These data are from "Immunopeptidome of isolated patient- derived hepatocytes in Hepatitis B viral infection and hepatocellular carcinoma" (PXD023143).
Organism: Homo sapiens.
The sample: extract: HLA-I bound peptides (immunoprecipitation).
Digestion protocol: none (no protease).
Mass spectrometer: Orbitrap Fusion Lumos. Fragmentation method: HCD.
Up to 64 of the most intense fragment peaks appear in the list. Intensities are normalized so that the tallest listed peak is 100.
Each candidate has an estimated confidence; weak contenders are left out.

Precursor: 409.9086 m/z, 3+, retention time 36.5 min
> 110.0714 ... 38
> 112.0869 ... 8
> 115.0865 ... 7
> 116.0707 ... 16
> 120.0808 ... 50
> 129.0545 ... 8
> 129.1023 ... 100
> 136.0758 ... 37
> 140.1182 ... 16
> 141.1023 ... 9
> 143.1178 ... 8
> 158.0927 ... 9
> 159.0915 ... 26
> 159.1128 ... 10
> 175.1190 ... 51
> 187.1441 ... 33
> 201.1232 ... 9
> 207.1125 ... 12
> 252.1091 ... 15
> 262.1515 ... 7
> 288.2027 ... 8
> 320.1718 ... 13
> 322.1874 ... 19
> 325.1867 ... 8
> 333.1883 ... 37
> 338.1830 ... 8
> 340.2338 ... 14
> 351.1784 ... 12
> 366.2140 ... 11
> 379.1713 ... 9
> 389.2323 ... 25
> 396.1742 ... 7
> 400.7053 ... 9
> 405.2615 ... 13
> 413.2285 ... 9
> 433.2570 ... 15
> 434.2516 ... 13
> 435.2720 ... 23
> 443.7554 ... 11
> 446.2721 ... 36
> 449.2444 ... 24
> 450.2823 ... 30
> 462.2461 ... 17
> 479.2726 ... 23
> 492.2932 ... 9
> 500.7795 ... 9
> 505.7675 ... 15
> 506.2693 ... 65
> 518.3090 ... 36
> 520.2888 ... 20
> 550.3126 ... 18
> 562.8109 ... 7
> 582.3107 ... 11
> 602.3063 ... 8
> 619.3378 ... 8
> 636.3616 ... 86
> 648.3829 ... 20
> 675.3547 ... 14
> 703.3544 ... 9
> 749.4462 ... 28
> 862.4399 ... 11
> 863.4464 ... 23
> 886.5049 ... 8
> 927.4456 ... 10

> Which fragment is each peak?
y1 +R: 175.1190
y2 +F: 322.1874
y3 +K: 450.2823
y4 +W: 636.3616
y5 +I: 749.4462
y6 +H: 886.5049
y6²⁺: 443.7554
y7²⁺ +N: 500.7795
y8²⁺ +V: 550.3126
b4: 479.2726
y1-NH3: 158.0927
y3-NH3: 433.2570
y4-NH3: 619.3378
b3-NH3: 325.1867
b4-NH3: 462.2461
int(VNH): 351.1784
immonium H: 110.0714
immonium R-NH3: 112.0869
immonium F: 120.0808
immonium W: 159.0915

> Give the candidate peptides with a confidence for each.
{"KVNHIWKFR": "99%"}

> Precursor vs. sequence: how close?
Theoretical m/z = 409.9085, thus error = +0.3 ppm.

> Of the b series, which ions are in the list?
b4.